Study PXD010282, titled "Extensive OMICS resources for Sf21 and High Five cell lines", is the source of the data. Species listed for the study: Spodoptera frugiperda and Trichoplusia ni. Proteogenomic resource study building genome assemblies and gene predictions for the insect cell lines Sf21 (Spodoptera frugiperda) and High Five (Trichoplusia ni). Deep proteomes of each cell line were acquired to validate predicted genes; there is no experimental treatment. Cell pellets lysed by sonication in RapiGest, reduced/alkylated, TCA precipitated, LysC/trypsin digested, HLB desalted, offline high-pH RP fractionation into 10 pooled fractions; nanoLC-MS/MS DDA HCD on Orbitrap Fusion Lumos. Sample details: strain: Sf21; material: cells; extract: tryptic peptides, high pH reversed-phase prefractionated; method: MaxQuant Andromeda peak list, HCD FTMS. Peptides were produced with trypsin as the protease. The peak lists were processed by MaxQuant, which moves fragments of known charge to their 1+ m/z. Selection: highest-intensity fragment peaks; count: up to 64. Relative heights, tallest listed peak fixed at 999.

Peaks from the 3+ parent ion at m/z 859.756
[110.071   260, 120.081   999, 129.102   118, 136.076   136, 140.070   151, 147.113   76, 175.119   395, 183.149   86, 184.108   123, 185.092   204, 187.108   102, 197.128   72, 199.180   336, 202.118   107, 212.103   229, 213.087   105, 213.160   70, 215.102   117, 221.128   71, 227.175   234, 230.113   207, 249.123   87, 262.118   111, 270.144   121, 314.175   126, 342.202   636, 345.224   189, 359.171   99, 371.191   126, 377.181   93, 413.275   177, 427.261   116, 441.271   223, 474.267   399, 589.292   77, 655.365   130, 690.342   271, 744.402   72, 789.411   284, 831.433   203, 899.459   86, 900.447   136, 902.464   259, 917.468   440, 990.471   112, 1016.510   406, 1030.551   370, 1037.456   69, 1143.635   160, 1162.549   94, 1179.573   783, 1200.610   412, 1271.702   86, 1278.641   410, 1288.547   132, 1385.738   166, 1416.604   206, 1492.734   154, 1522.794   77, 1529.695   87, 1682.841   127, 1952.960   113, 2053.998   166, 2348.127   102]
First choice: QTFFTGNVC(+57.02)HNQLIQVTDEGIR
Confidence: 0.99
Alternatives: none
Chemical formula: C111H173N33O36S; Explained intensity: 53%; Residues whose order the peaks leave open: Q1-T2, G6-C9, G20-I21
Peaks accounted for: 110.071 is imm H, 120.081 is imm F, 175.119 is y1, 199.180 is internal LI-28, 202.118 is a2, 212.103 is b2-18, 213.087 is b2-17, 221.128 is internal TF-28, 227.175 is internal LI, 230.113 is b2, 249.123 is internal TF, 345.224 is y3, 359.171 is b3-18, 377.181 is b3, 474.267 is y4, 589.292 is y5, 690.342 is y6, 789.411 is y7, 899.459 is y8-18, 900.447 is y8-17, 917.468 is y8, 1030.551 is y9, 1037.456 is b9-18, 1143.635 is y10, 1271.702 is y11, 1288.547 is b11-18, 1385.738 is y12, 1416.604 is b12-18, 1522.794 is y13, 1529.695 is b13-18, 1952.960 is y17, 2053.998 is y18, 2348.127 is y20